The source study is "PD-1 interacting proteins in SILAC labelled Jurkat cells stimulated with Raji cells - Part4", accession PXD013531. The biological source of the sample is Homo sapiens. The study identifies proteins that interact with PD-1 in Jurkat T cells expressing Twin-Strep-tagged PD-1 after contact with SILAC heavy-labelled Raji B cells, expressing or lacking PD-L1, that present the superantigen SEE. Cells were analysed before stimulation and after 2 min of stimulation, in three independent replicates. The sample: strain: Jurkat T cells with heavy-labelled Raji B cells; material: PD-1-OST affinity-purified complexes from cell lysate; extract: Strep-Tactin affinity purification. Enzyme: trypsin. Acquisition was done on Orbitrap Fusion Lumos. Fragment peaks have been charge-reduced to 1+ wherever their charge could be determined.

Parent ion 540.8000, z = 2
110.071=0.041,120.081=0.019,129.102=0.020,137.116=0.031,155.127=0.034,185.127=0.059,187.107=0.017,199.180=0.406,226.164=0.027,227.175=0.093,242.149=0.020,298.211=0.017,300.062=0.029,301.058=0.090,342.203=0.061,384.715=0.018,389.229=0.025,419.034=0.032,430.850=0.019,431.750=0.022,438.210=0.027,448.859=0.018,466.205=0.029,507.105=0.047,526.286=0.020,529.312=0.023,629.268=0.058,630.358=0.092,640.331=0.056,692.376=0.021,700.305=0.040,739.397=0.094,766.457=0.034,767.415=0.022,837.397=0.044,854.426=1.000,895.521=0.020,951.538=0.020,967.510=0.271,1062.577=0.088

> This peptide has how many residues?
Number of residues: 9.

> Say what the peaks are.
155.127	y1 +K(+8)
226.164	y2 +A
389.229	y3 +Y
526.286	y4 +H
640.331	y5 +N
739.397	y6 +V
854.426	y7 +D
967.510	y8 +I
227.175	b2 +LI
342.203	b3 +D
692.376	b6 +VNH
137.116	y1-H2O
837.397	y7-NH3
199.180	a2
466.205	int DVNH
110.071	imm. H

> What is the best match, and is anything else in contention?
- LIDVNHYAK(+8) (secure)